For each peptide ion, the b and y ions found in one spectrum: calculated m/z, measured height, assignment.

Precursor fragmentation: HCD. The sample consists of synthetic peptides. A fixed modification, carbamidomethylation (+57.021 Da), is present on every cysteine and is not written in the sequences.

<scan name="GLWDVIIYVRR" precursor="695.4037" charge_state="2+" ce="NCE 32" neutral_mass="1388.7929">
<m_z>171.113 175.119 331.220 353.722 357.192 410.264 430.288 459.798 472.219 517.311 571.287 593.352 610.351 666.893 684.372 706.436 797.456 819.520 918.588 960.519 1033.615 1215.688</m_z>
<RelativeIntensity>7 61 3 6 7 5 7 100 26 10 23 22 41 7 11 22 5 22 7 3 15 23</RelativeIntensity>
<ion>"b2" "y1" "y2" "y5^2" "b3" "y6^2" "y3" "y7^2" "b4" "y8^2" "b5" "y4" "y9^2" "y10^2" "b6" "y5" "b7" "y6" "y7" "b8" "y8" "b10"</ion>
</scan>

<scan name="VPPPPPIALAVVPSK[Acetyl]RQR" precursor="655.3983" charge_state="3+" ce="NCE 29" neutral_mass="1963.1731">
<m_z>197.128 294.181 633.886 738.954 787.480 836.007 884.533 933.060</m_z>
<RelativeIntensity>16 2 2 7 20 33 100 2</RelativeIntensity>
<ion>"b2" "b3" "y11^2" "y13^2" "y14^2" "y15^2" "y16^2" "y17^2"</ion>
</scan>

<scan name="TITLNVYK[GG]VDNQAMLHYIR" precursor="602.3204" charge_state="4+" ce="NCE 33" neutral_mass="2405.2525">
<m_z>175.119 215.139 288.203 294.666 316.187 451.266 452.247 573.298 588.325 588.966 621.989 630.811 642.382 660.004 680.346 701.409 801.414 832.450 882.946 903.487 932.480 989.502 1031.546 1145.588 1260.615 1359.684</m_z>
<RelativeIntensity>25 100 15 7 8 40 15 20 76 16 7 35 9 8 62 54 56 61 93 56 31 49 13 15 33 34</RelativeIntensity>
<ion>"y1" "b2" "y2" "y4^2" "b3" "y3" "y7^2" "y9^2" "y4" "y13^3" "y14^3" "y10^2" "b6" "y15^3" "y11^2" "y5" "y12^2" "y6" "y13^2" "y7" "y14^2" "y15^2" "y8" "y9" "y10" "y11"</ion>
</scan>

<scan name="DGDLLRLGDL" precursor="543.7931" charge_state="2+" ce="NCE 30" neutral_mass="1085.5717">
<m_z>132.102 173.056 247.129 288.083 304.150 400.255 401.167 417.234 514.251 573.336 670.352 686.420 783.436 799.504 840.457 914.531 955.484 971.552</m_z>
<RelativeIntensity>34 30 20 84 4 3 16 6 3 69 20 100 12 43 12 20 25 2</RelativeIntensity>
<ion>"y1" "b2" "y2" "b3" "y3" "y7^2" "b4" "y4" "b5" "y5" "b6" "y6" "b7" "y7" "b8" "y8" "b9" "y9"</ion>
</scan>

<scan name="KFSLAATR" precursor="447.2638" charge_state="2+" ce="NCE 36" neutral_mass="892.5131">
<m_z>175.119 276.167 347.204 418.241 531.325 618.361 765.425</m_z>
<RelativeIntensity>19 8 7 20 17 100 73</RelativeIntensity>
<ion>"y1" "y2" "y3" "y4" "y5" "b6" "y7"</ion>
</scan>

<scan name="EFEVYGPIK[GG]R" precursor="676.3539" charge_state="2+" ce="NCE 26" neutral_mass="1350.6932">
<m_z>175.119 277.118 406.161 417.257 424.243 473.777 505.229 538.298 611.833 627.394 668.293 684.415 725.314 847.478 946.547 1075.589 1177.589</m_z>
<RelativeIntensity>6 13 37 4 9 5 18 6 3 27 8 89 4 100 27 15 2</RelativeIntensity>
<ion>"y1" "b2" "b3" "y2" "y6^2" "y7^2" "b4" "y8^2" "y9^2" "y4" "b5" "y5" "b6" "y6" "y7" "y8" "b9"</ion>
</scan>

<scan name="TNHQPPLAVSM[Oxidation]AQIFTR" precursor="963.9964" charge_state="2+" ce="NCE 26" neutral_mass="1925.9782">
<m_z>175.119 353.157 423.235 481.215 536.319 578.268 675.366 723.892 787.922 788.405 856.451 859.442 958.510 969.482 1068.551 1139.588 1349.725 1446.777 1574.836</m_z>
<RelativeIntensity>2 23 2 100 1 2 2 37 2 5 21 2 5 7 5 5 7 88 3</RelativeIntensity>
<ion>"y1" "b3" "y3" "b4" "y4" "b5" "y12^2" "y13^2" "y14^2" "b7" "y15^2" "b8" "b9" "y8" "y9" "y10" "y12" "y13" "y14"</ion>
</scan>

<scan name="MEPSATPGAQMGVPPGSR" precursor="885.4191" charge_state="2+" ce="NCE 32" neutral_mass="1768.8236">
<m_z>175.119 261.090 416.225 513.278 577.293 612.346 617.260 627.817 669.368 755.378 800.408 928.467 999.504 1056.526 1153.578 1254.626 1325.663 1412.695 1509.748</m_z>
<RelativeIntensity>5 9 3 56 14 2 4 5 10 8 6 8 3 7 100 17 7 4 9</RelativeIntensity>
<ion>"y1" "b2" "y4" "y5" "y12^2" "y6" "b6" "y13^2" "y7" "y16^2" "y8" "y9" "y10" "y11" "y12" "y13" "y14" "y15" "y16"</ion>
</scan>

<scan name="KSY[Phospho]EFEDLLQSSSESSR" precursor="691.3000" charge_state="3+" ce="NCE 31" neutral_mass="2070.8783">
<m_z>175.119 262.151 349.183 432.662 434.194 459.164 478.226 490.176 546.718 565.258 588.207 603.260 652.290 710.805 735.275 739.322 864.318 867.380 979.344 980.464 1092.429 1205.513</m_z>
<RelativeIntensity>6 3 13 5 4 1 10 7 5 26 9 1 40 3 13 100 10 85 89 7 77 20</RelativeIntensity>
<ion>"y1" "y2" "y3" "b6^2" "y8^2" "b3" "y4" "b7^2" "b8^2" "y5" "b4" "b9^2" "y6" "b11^2" "b5" "y7" "b6" "y8" "b7" "y9" "b8" "b9"</ion>
</scan>

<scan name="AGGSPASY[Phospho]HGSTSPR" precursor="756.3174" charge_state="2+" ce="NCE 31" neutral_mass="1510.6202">
<m_z>129.066 186.087 272.172 273.119 359.204 441.209 460.251 536.216 547.283 571.735 604.305 620.261 663.777 692.288 720.799 741.364 771.271 908.330 984.393 1071.426 1142.463 1153.431 1239.515</m_z>
<RelativeIntensity>1 2 8 5 6 3 2 6 3 3 13 100 10 13 8 18 1 4 7 15 8 1 16</RelativeIntensity>
<ion>"b2" "b3" "y2" "b4" "y3" "b6" "y4" "y9^2" "y5" "y10^2" "y6" "y11^2" "y12^2" "y13^2" "y14^2" "y7" "b8" "b9" "y8" "y9" "y10" "b12" "y11"</ion>
</scan>

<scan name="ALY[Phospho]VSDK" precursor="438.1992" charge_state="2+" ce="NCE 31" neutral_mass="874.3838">
<m_z>147.113 185.128 262.140 349.172 402.681 428.158 448.240 527.227 691.270 804.354</m_z>
<RelativeIntensity>15 17 15 42 24 18 28 1 100 20</RelativeIntensity>
<ion>"y1" "b2" "y2" "y3" "y6^2" "b3" "y4" "b4" "y5" "y6"</ion>
</scan>